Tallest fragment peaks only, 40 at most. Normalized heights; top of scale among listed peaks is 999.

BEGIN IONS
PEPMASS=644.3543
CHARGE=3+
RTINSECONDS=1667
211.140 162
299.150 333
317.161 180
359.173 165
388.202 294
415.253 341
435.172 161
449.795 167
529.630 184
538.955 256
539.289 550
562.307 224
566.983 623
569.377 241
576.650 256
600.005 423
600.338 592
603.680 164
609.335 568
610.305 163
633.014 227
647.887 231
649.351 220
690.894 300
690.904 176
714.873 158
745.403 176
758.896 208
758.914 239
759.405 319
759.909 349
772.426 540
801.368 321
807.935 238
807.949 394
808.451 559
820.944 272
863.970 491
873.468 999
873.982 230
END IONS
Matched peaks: {"y4": 415.253, "y12^2": 690.894, "y13^2": 772.426, "y14^2": 807.949, "y15^2": 873.468, "b3": 317.161, "b4": 388.202, "b7": 801.368, "b13^2": 758.896, "b15^2": 863.970, "b3-H2O": 299.150, "y14^2 isotope": 808.451}
Best hit: GKMAYSYFQAKKIPIVS (0.90)
PTMs: none; Calculated mass: 1930.0386 Da; Share of listed intensity explained: 39%; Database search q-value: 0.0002; Observed mass: 1930.041 Da; Order not shown by the fragments: G1-K2, S6-Y7, F8-I13, P14-I15, V16-S17

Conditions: Organism of origin: Mus musculus. The sample: material: kidney; extract: endogenous peptide extract. Digestion: none; peptides measured without protease treatment. Instrument used: timsTOF HT.